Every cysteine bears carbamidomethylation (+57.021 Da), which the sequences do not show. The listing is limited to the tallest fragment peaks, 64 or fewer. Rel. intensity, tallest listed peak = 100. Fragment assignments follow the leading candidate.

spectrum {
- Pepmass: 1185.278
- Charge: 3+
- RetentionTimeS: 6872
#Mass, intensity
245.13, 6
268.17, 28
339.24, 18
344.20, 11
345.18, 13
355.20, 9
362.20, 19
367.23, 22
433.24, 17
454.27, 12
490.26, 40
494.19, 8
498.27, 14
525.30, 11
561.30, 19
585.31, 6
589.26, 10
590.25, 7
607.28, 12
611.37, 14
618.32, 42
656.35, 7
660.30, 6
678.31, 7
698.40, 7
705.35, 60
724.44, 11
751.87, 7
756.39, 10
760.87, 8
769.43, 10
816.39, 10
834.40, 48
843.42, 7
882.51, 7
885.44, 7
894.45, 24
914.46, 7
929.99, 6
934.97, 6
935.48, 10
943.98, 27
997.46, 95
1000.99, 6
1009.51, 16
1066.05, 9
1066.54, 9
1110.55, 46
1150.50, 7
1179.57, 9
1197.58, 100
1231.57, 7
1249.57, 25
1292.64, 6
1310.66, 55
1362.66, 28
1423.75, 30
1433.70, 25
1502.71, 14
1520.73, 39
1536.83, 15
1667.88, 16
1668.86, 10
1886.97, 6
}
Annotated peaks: 362.20 -> y3, 433.24 -> y4, 490.26 -> y5, 561.30 -> y6, 618.32 -> y7, 705.35 -> y8, 834.40 -> y9, 997.46 -> y10, 1110.55 -> y11, 1197.58 -> y12, 1310.66 -> y13, 1423.75 -> y14, 1536.83 -> y15, 1667.88 -> y16, 494.19 -> b4, 607.28 -> b5, 678.31 -> b6, 1150.50 -> b10, 1249.57 -> b11, 1362.66 -> b12, 1433.70 -> b13, 1520.73 -> b14, 760.87 -> b14++, 894.45 -> b17++, 1886.97 -> b18, 943.98 -> b18++, 1009.51 -> b19++, 1066.05 -> b20++, 345.18 -> y3-NH3, 816.39 -> y9-H2O, 1179.57 -> y12-H2O, 589.26 -> b5-H2O, 590.25 -> b5-NH3, 660.30 -> b6-H2O, 1231.57 -> b11-H2O, 1502.71 -> b14-H2O, 751.87 -> b14-H2O++, 885.44 -> b17-H2O++, 934.97 -> b18-H2O++, 935.48 -> b18-NH3++, 1000.99 -> b19-NH3++, 245.13 -> int ML, 268.17 -> int PLG, 344.20 -> int VML, 355.20 -> int SPLG, 367.23 -> int PLGV, 498.27 -> int PLGVM
Hits:
#1 ESYNLADDKNVIASPLGVMLLLSLYESGAGAQSK	very high
Modifications: none
Theoretical neutral mass: 3552.8022 Da
Share of listed intensity explained: 87%
Cleavages seen: 23 of 33

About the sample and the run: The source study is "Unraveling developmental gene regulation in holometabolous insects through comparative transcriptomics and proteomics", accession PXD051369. Sample source (organism): Bombyx mori. Conditions of this sample: material: whole animal; time: pupa, day 3 post-pupation; stage: pupa. The proteins were cleaved with trypsin. For these measurements the instrument was Orbitrap Exploris 480 and fragmentation was done by HCD.